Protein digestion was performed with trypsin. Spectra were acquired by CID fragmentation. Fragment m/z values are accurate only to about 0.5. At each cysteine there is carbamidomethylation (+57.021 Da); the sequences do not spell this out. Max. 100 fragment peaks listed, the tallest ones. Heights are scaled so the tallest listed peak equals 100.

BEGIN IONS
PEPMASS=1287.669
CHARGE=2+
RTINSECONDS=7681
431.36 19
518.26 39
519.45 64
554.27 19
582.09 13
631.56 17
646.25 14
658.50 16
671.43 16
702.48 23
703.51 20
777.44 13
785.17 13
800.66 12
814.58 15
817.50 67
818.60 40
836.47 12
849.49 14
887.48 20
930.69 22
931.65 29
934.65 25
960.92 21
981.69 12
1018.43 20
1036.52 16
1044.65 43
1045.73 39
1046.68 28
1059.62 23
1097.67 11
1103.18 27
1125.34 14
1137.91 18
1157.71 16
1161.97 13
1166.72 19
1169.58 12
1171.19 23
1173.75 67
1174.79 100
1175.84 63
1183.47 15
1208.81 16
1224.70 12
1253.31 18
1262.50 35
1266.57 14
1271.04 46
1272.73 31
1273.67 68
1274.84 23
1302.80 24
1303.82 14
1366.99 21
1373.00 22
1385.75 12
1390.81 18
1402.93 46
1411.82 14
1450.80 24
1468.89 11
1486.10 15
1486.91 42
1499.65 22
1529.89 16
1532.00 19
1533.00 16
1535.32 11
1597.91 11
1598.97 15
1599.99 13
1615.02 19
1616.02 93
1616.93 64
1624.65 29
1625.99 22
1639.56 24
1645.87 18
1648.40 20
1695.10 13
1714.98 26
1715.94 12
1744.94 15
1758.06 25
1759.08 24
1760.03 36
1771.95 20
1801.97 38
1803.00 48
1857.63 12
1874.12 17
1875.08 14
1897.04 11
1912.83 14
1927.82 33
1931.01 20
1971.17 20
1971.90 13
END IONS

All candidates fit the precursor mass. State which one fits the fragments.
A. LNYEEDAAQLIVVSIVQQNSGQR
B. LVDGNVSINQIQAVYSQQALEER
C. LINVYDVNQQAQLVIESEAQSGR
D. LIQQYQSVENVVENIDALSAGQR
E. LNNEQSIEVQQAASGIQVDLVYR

Choice D (LIQQYQSVENVVENIDALSAGQR).

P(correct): 90%
Peak identities: 431.36 (y4), 518.26 (y5), 631.56 (y6), 702.48 (y7), 817.50 (y8), 818.60 (y8 13C), 930.69 (y9), 1044.65 (y10), 1173.75 (y11), 1174.79 (y21++), 1272.73 (y12), 1302.80 (b11), 1303.82 (b11 13C), 1615.02 (y15), 1758.06 (b15), 1759.08 (b15 13C)